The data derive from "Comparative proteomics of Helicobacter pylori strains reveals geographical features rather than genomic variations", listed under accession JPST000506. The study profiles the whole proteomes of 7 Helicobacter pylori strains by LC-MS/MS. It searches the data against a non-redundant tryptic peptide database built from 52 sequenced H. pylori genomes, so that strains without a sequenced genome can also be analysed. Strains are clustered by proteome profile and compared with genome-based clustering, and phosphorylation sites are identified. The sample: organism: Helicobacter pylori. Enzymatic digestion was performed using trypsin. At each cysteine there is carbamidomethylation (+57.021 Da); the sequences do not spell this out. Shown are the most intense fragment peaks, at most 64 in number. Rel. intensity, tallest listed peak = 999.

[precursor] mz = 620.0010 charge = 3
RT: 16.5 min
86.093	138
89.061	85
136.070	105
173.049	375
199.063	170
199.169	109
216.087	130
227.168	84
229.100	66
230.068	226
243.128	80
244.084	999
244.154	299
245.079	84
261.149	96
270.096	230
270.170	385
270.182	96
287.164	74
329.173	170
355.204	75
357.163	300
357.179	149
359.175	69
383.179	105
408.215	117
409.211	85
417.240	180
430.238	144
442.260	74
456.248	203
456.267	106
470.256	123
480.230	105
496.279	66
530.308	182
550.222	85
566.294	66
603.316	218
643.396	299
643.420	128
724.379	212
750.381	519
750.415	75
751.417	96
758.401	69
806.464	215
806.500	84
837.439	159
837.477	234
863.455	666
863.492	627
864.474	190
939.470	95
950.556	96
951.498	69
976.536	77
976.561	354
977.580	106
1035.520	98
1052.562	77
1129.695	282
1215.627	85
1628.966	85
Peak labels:
- y3, 417.24
- y5, 643.42
- y6, 806.46
- y9, 1129.70
- y13, 1628.97
- b8, 939.47
- b9, 1052.56
- b10, 1215.63
- y14-NH3++, 863.49
- b9-NH3, 1035.52
Suggested sequence: DNLEEKPLLYLLLER (0.90)
Calculated monoisotopic mass: 1857.0248 Da
Precursor mass error: -23.4 ppm
Matched intensity: 16%
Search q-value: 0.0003
Precursor neutral mass: 1856.981 Da